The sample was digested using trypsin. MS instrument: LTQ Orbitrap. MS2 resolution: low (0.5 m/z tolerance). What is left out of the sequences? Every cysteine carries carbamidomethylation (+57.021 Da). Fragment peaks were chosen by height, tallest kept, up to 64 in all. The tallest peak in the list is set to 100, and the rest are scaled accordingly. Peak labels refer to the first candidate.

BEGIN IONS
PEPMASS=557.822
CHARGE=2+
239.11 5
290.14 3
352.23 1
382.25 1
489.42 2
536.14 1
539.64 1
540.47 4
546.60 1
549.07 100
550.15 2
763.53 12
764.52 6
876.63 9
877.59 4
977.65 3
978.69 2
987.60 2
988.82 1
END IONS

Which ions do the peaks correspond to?
prec-H2O²⁺: 549.07
y6: 763.53
y7: 876.63
y6 M+1: 764.52
b2: 239.11
y7 M+1: 877.59
y8: 977.65
y4²⁺: 290.14
y8²⁺: 489.42
y8 M+1: 978.69
b3: 352.23

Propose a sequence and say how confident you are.
HTLPSYKIR
Confidence: 99%

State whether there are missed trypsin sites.
n = 1; after K7.

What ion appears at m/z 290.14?
That's y4²⁺ at m/z 290.14, in other words the last 4 residues (YKIR), charge 2+.